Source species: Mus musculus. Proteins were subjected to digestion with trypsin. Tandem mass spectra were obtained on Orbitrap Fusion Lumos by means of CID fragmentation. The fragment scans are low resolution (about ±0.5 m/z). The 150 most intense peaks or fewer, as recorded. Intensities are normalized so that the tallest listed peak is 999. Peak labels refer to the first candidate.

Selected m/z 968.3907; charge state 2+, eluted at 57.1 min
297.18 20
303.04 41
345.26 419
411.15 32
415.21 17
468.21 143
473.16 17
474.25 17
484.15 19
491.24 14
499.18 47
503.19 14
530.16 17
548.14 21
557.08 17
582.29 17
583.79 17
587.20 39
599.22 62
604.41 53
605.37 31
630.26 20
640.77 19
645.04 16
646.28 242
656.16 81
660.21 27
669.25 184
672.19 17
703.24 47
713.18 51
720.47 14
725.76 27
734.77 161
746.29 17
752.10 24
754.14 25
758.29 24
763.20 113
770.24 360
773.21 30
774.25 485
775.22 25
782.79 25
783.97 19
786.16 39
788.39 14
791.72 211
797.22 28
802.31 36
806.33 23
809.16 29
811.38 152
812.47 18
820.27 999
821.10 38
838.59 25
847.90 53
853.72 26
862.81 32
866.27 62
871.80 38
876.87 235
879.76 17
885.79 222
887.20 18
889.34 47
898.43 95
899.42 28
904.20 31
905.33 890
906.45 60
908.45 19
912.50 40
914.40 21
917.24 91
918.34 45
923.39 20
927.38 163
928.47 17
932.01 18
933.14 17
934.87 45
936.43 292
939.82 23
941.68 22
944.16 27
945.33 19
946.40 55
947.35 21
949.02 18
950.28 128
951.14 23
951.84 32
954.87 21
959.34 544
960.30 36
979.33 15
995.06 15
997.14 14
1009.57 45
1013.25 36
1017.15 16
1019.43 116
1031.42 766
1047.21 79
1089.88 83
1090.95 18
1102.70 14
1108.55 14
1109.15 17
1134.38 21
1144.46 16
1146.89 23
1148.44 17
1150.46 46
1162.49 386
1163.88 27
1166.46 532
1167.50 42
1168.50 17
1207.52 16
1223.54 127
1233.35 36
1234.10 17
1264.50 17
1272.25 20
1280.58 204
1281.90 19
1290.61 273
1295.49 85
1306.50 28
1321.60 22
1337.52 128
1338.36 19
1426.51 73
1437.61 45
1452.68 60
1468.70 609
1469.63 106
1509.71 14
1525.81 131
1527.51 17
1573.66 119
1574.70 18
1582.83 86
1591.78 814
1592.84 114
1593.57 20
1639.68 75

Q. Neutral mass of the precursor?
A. A neutral mass of 1934.767 Da follows from (m/z − 1.00728) × 2.

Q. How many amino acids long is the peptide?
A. Its length is 19 residues.

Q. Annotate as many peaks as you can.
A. 411.15 (y4), 468.21 (y5 +G), 599.22 (y6 +M), 656.16 (y7 +G), 713.18 (y8 +G), 770.24 (y9 +G), 917.24 (y10 +M[+15.9949]), 1031.42 (y12 +GG), 1162.49 (y13 +M), 1233.35 (y14 +A), 1290.61 (y15 +G), 1437.61 (y16 +M[+15.9949]), 1591.78 (y18 +PG), 345.26 (b1 +[+229.1629]-D), 499.18 (b3 +PG), 646.28 (b4 +M[+15.9949]), 703.24 (b5 +G), 774.25 (b6 +A), 905.33 (b7 +M), 1019.43 (b9 +GG), 1166.46 (b10 +M[+15.9949]), 1223.54 (b11 +G), 1280.58 (b12 +G), 1337.52 (b13 +G), 1468.70 (b14 +M), 1525.81 (b15 +G), 1582.83 (b16 +G), 1639.68 (b17 +G), 1573.66 (y18-H2O), 959.34 (precursor-H2O²⁺), 775.22 (b6 isotope), 906.45 (b7 isotope), 918.34 (y10 isotope), 1167.50 (b10 isotope), 1338.36 (b13 isotope), 1469.63 (b14 isotope), 1574.70 (y18-H2O isotope), 1592.84 (y18 isotope)

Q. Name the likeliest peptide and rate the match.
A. [+229.1629]-DPGM[+15.9949]GAMGGM[+15.9949]GGGMGGGMF
Confidence: 99%
Other contenders: none

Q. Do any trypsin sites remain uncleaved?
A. Missed sites: 0.

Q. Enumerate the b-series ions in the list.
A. b1, b3, b4, b5, b6, b7, b9, b10, b11, b12, b13, b14, b15, b16 and b17.